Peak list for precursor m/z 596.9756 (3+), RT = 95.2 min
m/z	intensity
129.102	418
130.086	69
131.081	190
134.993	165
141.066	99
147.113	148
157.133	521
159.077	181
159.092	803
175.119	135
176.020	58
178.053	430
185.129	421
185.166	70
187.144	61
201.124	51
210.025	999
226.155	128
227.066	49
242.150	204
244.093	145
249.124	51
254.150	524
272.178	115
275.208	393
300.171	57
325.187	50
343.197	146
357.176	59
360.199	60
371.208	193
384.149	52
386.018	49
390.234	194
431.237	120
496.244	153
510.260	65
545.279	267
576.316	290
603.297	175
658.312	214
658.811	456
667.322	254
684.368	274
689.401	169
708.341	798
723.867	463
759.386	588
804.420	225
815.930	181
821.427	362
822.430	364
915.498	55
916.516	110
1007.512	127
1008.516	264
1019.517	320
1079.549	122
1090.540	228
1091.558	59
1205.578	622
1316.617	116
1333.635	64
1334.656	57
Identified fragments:
159.092 → imm(W)
1205.578 → y10
759.386 → y13^2+
254.150 → b3-H2O
723.867 → y12^2+
658.811 → y11-NH3^2+
129.102 → y1-H2O
275.208 → y2
1019.517 → y8
576.316 → y4
667.322 → y11^2+
1090.540 → y9
804.420 → y6
658.312 → y11-H2O^2+
242.150 → internal LQ
390.234 → y3
131.081 → a2
815.930 → y14^2+
159.077 → b2
603.297 → y10^2+
689.401 → y5
147.113 → y1
343.197 → b4
244.093 → internal QD
1316.617 → y11-NH3
272.178 → internal IW-CO
141.066 → b2-H2O
130.086 → y1-NH3
510.260 → y8^2+
1333.635 → y11
357.176 → internal LQD
300.171 → internal IW
325.187 → b4-H2O
Ranking:
* GTIALQDASQDIWDKK 99%
Molecular formula: C78H125N21O27
Calculated monoisotopic mass: 1787.9054 Da
Mass error: -0.2 ppm
Matched intensity: 55%
Cleavages seen: 13 of 15
Protein match: Vitamin B12-dependent ribonucleotide reductase (nrdJa, Q9HT76)
Species: Pseudomonas aeruginosa
Further peaks fit a co-eluting peptide: LAWLYNAGQR, charge 2, m/z 596.32; its peaks: y1 175.119, b2 185.129, y3 360.199, b3 371.208, y4 431.237, y5 545.279, y6 708.341, y7 821.427, y8 1007.512

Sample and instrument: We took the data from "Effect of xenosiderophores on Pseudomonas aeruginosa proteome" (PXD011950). The specimen is from Pseudomonas aeruginosa PAO1. Protein cleavage by trypsin. Note that the instrument was Q Exactive.